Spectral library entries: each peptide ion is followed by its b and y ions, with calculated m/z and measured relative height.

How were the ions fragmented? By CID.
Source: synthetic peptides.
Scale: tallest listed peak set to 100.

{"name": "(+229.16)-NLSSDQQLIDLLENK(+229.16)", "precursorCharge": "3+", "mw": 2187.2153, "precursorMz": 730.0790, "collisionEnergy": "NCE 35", "ms2": {"344.213": [3, "b1"], "376.276": [45, "y1"], "457.297": [7, "b2"], "490.319": [79, "y2"], "544.329": [14, "b3"], "593.866": [3, "y8 2+"], "619.361": [100, "y3"], "631.361": [7, "b4"], "657.895": [3, "y9 2+"], "721.924": [28, "y10 2+"], "746.388": [7, "b5"], "845.529": [3, "y5"], "874.447": [7, "b6"], "960.556": [34, "y6"], "1002.505": [14, "b7"], "1073.640": [3, "y7"], "1115.589": [14, "b8"], "1228.673": [17, "b9"], "1343.700": [10, "b10"]}}

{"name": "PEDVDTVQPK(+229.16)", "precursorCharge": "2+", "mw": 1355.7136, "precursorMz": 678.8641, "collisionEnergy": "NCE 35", "ms2": {"227.103": [2, "b2"], "342.130": [10, "b3"], "376.276": [14, "y1"], "441.198": [9, "b4"], "458.769": [1, "y6 2+"], "473.328": [100, "y2"], "556.225": [23, "b5"], "601.387": [43, "y3"], "630.338": [2, "y9 2+"], "657.273": [15, "b6"], "700.456": [10, "y4"], "756.341": [12, "b7"], "801.503": [10, "y5"], "884.400": [16, "b8"], "916.530": [9, "y6"], "1015.599": [1, "y7"], "1130.625": [2, "y8"]}}

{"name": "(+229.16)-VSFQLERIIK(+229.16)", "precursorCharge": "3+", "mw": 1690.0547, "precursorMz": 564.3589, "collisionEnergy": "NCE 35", "ms2": {"188.642": [2, "y1 2+"], "329.239": [17, "b1"], "376.276": [62, "y1"], "379.776": [69, "y4 2+"], "416.271": [15, "b2"], "444.297": [4, "y5 2+"], "489.360": [77, "y2"], "500.839": [4, "y6 2+"], "545.316": [75, "b7 2+"], "601.858": [23, "b8 2+"], "602.444": [67, "y3"], "638.403": [10, "y8 2+"], "658.400": [25, "b9 2+"], "681.919": [100, "y9 2+"], "691.398": [52, "b4"], "758.545": [35, "y4"], "804.482": [27, "b5"], "933.524": [33, "b6"], "1315.794": [2, "b9"]}}

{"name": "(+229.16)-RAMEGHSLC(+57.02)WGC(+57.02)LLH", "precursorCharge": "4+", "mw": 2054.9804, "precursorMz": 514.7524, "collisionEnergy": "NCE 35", "ms2": {"156.077": [17, "y1"], "229.158": [2, "b2 2+"], "269.161": [7, "y2"], "271.641": [1, "y4 2+"], "294.678": [1, "b3 2+"], "300.152": [2, "y5 2+"], "304.495": [11, "b6 3+"], "333.506": [29, "b7 3+"], "359.199": [6, "b4 2+"], "371.201": [29, "b8 3+"], "382.245": [9, "y3"], "386.271": [7, "b1"], "387.710": [6, "b5 2+"], "393.192": [13, "y6 2+"], "424.544": [92, "b9 3+"], "428.199": [7, "y10 3+"], "447.206": [14, "y11 3+"], "456.240": [52, "b6 2+"], "457.308": [37, "b2"], "473.207": [58, "y7 2+"], "486.571": [56, "b10 3+"], "490.220": [17, "y12 3+"], "499.756": [98, "b7 2+"], "505.578": [37, "b11 3+"], "529.749": [7, "y8 2+"], "533.900": [5, "y13 3+"], "542.276": [27, "y4"], "556.298": [100, "b8 2+"], "557.579": [26, "y14 3+"], "558.922": [60, "b12 3+"], "573.265": [7, "y9 2+"], "588.349": [9, "b3"], "596.616": [63, "b13 3+"], "599.297": [71, "y5"], "634.311": [24, "b14 3+"], "636.313": [72, "b9 2+"], "641.795": [5, "y10 2+"], "670.305": [3, "y11 2+"], "717.392": [3, "b4"], "729.353": [6, "b10 2+"], "757.863": [16, "b11 2+"], "774.413": [1, "b5"], "785.376": [60, "y6"], "800.347": [1, "y13 2+"], "837.879": [24, "b12 2+"], "894.421": [20, "b13 2+"], "945.407": [35, "y7"]}}

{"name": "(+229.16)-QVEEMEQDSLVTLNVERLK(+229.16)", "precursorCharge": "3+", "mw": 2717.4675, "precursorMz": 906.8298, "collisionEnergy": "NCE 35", "ms2": {"323.234": [11, "y3 2+"], "358.229": [21, "b1"], "376.276": [17, "y1"], "437.290": [1, "y5 2+"], "457.297": [13, "b2"], "489.360": [12, "y2"], "494.311": [2, "y6 2+"], "550.853": [4, "y7 2+"], "586.340": [23, "b3"], "601.377": [11, "y8 2+"], "645.461": [9, "y3"], "650.911": [10, "y9 2+"], "707.453": [6, "y10 2+"], "715.382": [40, "b4"], "750.969": [100, "y11 2+"], "774.503": [11, "y4"], "808.483": [10, "y12 2+"], "846.423": [31, "b5"], "872.512": [29, "y13 2+"], "873.572": [15, "y5"], "937.033": [18, "y14 2+"], "975.465": [33, "b6"], "987.615": [21, "y6"], "1002.553": [30, "y15 2+"], "1067.075": [15, "y16 2+"], "1100.699": [13, "y7"], "1103.524": [9, "b7"], "1115.565": [18, "b17 2+"], "1131.596": [30, "y17 2+"], "1172.107": [23, "b18 2+"], "1181.130": [57, "y18 2+"], "1201.747": [36, "y8"], "1218.551": [36, "b8"], "1300.815": [13, "y9"], "1305.583": [8, "b9"], "1413.899": [3, "y10"], "1418.667": [5, "b10"], "1500.931": [6, "y11"], "1517.735": [7, "b11"], "1615.958": [3, "y12"], "1618.783": [1, "b12"], "1744.017": [1, "y13"], "1873.059": [1, "y14"]}}

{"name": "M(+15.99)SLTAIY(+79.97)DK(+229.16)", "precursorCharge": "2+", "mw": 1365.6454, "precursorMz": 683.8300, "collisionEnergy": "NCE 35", "ms2": {"235.075": [9, "b2"], "348.159": [16, "b3"], "376.276": [21, "y1"], "449.206": [16, "b4"], "459.730": [3, "y5 2+"], "491.303": [17, "y2"], "510.254": [5, "y6 2+"], "520.244": [11, "b5"], "566.796": [15, "y7 2+"], "610.312": [3, "y8 2+"], "633.328": [24, "b6"], "734.332": [100, "y3"], "847.416": [62, "y4"], "876.357": [8, "b7"], "918.453": [65, "y5"], "991.384": [9, "b8"], "1019.501": [49, "y6"], "1132.585": [6, "y7"], "1219.617": [1, "y8"]}}

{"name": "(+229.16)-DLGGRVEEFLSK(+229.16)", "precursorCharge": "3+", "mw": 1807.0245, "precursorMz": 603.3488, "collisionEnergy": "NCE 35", "ms2": {"345.197": [22, "b1"], "364.716": [14, "b5 2+"], "376.276": [19, "y1"], "414.250": [4, "b6 2+"], "458.281": [7, "b2"], "463.308": [48, "y2"], "478.772": [25, "b7 2+"], "491.276": [2, "y6 2+"], "515.303": [6, "b3"], "543.293": [44, "b8 2+"], "572.324": [8, "b4"], "576.392": [43, "y3"], "616.827": [14, "b9 2+"], "618.861": [2, "y8 2+"], "647.372": [3, "y9 2+"], "673.369": [15, "b10 2+"], "675.883": [17, "y10 2+"], "716.885": [7, "b11 2+"], "723.460": [40, "y4"], "728.425": [1, "b5"], "732.425": [100, "y11 2+"], "827.494": [91, "b6"], "852.503": [22, "y5"], "956.536": [2, "b7"], "981.545": [5, "y6"], "1080.614": [6, "y7"], "1085.579": [2, "b8"], "1232.647": [2, "b9"], "1345.731": [2, "b10"]}}

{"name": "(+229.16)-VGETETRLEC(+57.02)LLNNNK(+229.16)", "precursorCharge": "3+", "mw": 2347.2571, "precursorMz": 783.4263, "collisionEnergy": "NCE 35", "ms2": {"329.239": [7, "b1"], "359.706": [1, "y4 2+"], "376.276": [15, "y1"], "386.260": [3, "b2"], "472.790": [8, "y6 2+"], "490.319": [10, "y2"], "501.775": [10, "b7 2+"], "515.303": [17, "b3"], "558.317": [4, "b8 2+"], "604.362": [14, "y3"], "616.350": [8, "b4"], "617.327": [3, "y8 2+"], "622.838": [27, "b9 2+"], "673.869": [2, "y9 2+"], "702.853": [12, "b10 2+"], "718.405": [29, "y4"], "745.393": [59, "b5"], "751.919": [23, "y10 2+"], "759.395": [13, "b11 2+"], "802.443": [100, "y11 2+"], "815.937": [10, "b12 2+"], "831.489": [16, "y5"], "846.441": [4, "b6"], "866.964": [4, "y12 2+"], "872.959": [16, "b13 2+"], "917.488": [29, "y13 2+"], "929.980": [13, "b14 2+"], "944.573": [9, "y6"], "982.009": [6, "y14 2+"], "987.002": [12, "b15 2+"], "1002.542": [10, "b7"], "1010.520": [52, "y15 2+"], "1104.603": [18, "y7"], "1115.626": [1, "b8"], "1233.646": [3, "y8"], "1244.668": [3, "b9"], "1346.730": [3, "y9"], "1404.699": [1, "b10"], "1517.783": [2, "b11"]}}

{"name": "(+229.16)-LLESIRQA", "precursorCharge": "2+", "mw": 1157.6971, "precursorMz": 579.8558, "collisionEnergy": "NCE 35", "ms2": {"218.114": [1, "y2"], "343.254": [25, "b1"], "374.215": [3, "y3"], "456.338": [21, "b2"], "471.303": [100, "b6 2+"], "487.299": [4, "y4"], "535.332": [26, "b7 2+"], "574.331": [25, "y5"], "585.381": [24, "b3"], "672.413": [26, "b4"], "703.373": [17, "y6"], "785.497": [23, "b5"], "816.457": [41, "y7"], "941.598": [3, "b6"]}}

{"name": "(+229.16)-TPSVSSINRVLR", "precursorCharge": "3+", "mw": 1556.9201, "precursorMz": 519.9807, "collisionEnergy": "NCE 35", "ms2": {"175.119": [20, "y1"], "272.190": [4, "y4 2+"], "288.203": [9, "y2"], "331.218": [25, "b1"], "385.753": [6, "y6 2+"], "387.271": [10, "y3"], "428.271": [2, "b2"], "429.269": [7, "y7 2+"], "472.785": [12, "y8 2+"], "515.303": [19, "b3"], "543.373": [3, "y4"], "565.836": [4, "y10 2+"], "586.335": [18, "b9 2+"], "614.371": [100, "b4"], "635.869": [40, "b10 2+"], "657.415": [6, "y5"], "692.411": [59, "b11 2+"], "701.403": [92, "b5"], "770.500": [8, "y6"], "788.435": [10, "b6"], "901.519": [4, "b7"], "1015.562": [2, "b8"]}}

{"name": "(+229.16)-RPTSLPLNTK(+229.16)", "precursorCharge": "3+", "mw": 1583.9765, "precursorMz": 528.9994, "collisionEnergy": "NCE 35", "ms2": {"292.690": [1, "b3 2+"], "336.206": [19, "b4 2+"], "352.729": [1, "y4 2+"], "376.276": [31, "y1"], "386.271": [6, "b1"], "392.748": [44, "b5 2+"], "401.255": [22, "y5 2+"], "441.274": [78, "b6 2+"], "457.797": [3, "y6 2+"], "477.323": [45, "y2"], "483.324": [24, "b2"], "497.816": [40, "b7 2+"], "554.837": [40, "b8 2+"], "584.372": [2, "b3"], "591.366": [100, "y3"], "600.363": [2, "y9 2+"], "605.361": [11, "b9 2+"], "671.404": [5, "b4"], "704.450": [27, "y4"], "784.488": [42, "b5"], "801.503": [32, "y5"], "914.587": [3, "y6"], "994.625": [5, "b7"], "1108.668": [2, "b8"], "1199.720": [1, "y9"]}}

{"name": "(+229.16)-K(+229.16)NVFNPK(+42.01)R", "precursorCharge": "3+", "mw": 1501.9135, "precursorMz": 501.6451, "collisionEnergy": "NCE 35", "ms2": {"175.119": [20, "y1"], "221.642": [1, "y3 2+"], "294.218": [15, "b1 2+"], "345.224": [3, "y2"], "351.239": [34, "b2 2+"], "400.773": [52, "b3 2+"], "401.732": [23, "y6 2+"], "442.277": [18, "y3"], "458.754": [9, "y7 2+"], "474.308": [53, "b4 2+"], "531.329": [100, "b5 2+"], "556.320": [20, "y4"], "579.855": [14, "b6 2+"], "587.428": [8, "b1"], "664.908": [82, "b7 2+"], "701.471": [3, "b2"], "703.389": [37, "y5"], "800.539": [2, "b3"], "802.457": [6, "y6"], "916.500": [10, "y7"], "947.608": [3, "b4"], "1061.651": [6, "b5"]}}

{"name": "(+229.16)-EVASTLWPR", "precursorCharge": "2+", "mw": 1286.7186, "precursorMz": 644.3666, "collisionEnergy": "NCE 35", "ms2": {"272.172": [12, "y2"], "359.213": [41, "b1"], "458.281": [30, "b2"], "529.318": [16, "b3"], "571.335": [7, "y4"], "616.350": [10, "b4"], "672.383": [6, "y5"], "717.398": [24, "b5"], "759.415": [16, "y6"], "830.482": [100, "b6"], "929.520": [50, "y8"], "1016.561": [35, "b7"], "1113.614": [4, "b8"]}}